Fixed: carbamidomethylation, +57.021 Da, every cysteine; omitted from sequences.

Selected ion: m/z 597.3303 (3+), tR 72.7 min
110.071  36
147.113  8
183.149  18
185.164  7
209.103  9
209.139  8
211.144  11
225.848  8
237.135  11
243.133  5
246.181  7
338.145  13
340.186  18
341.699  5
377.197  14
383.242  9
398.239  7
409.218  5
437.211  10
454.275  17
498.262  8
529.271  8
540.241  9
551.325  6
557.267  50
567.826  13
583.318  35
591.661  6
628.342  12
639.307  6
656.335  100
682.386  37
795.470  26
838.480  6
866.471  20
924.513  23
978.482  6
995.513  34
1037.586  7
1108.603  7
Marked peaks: b5 = 656.335, b4 = 557.267, y6 = 682.386, immonium H = 110.071, y5 = 583.318, b8 = 995.513, y7 = 795.470, y8 = 924.513, b7 = 866.471, internal PL-CO = 183.149, internal PLE = 340.186, y4 = 454.275, b6 2+ = 377.197, internal EAH = 338.145, y10 2+ = 567.826, a5 = 628.342, internal PL = 211.144, internal HV = 237.135, internal VEAH = 437.211, y3 = 383.242, b4-NH3 = 540.241, internal AH = 209.103, internal HV-CO = 209.139, b8 2+ = 498.262, a4 = 529.271, y1 = 147.113, y2 = 246.181, y7 2+ = 398.239, b9 = 1108.603, a7 = 838.480, b5-NH3 = 639.307, b8-NH3 = 978.482, internal LE = 243.133, y6 2+ = 341.699
Peptide: (carb)-VREEVPLELVEAHVK, probability 0.85
Mods: carbamylation on the N-terminus | Molecular formula: C79H132N22O25 | Calculated monoisotopic mass: 1788.9734 Da | Precursor mass error: -2.4 ppm | Intensity explained: 94% | Cleavages seen: 11 of 14 | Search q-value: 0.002 | Protein: SWI/SNF complex subunit SMARCC1 (SMARCC1, Q92922) | Organism: Homo sapiens

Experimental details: Organism(s): Homo sapiens. Conditions of this sample: strain: Expi293F; material: purified recombinant PBAF complex bound to acetylated nucleosome; treatment: DSS cross-linking with ADP-BeF3. Peptides were produced with trypsin as the protease. Mass spectrometer Q Exactive, fragmentation HCD.